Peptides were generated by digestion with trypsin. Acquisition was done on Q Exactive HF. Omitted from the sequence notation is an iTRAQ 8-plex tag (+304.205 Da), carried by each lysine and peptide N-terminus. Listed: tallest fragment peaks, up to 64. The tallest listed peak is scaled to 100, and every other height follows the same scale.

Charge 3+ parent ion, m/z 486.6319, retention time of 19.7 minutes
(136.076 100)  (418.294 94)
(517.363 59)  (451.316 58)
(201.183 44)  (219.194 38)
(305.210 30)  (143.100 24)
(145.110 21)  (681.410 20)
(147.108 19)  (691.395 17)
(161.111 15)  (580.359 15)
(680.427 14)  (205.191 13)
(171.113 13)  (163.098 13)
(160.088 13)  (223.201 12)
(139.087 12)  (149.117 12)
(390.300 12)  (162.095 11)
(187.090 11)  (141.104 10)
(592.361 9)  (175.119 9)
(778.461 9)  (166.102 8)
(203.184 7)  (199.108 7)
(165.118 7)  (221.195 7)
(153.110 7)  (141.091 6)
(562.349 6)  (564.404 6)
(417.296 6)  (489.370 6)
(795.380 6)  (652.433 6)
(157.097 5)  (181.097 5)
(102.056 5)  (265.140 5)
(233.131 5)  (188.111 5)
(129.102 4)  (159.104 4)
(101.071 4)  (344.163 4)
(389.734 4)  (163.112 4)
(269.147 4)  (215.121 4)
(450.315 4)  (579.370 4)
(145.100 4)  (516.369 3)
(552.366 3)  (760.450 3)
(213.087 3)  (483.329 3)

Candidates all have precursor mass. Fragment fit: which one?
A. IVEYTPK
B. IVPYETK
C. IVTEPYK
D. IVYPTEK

Final answer: D, IVYPTEK. Matched fragment ions of the b and y series: 3 for A, 5 for B, 3 for C and 8 for D.

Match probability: 99%
Peak identities: y1 at 451.316, y2 at 580.359, y3 at 681.410, y4 at 778.461, y4^2 at 389.734, b1 at 418.294, b2 at 517.363, b3 at 680.427, y2-18 at 562.349, y4-18 at 760.450, a1 at 390.300, a2 at 489.370, a3 at 652.433, int. PT-28 at 171.113, int. PT-18 at 181.097, int. PT at 199.108, imm(E) at 102.056, imm(Y) at 136.076, intact tag at 305.210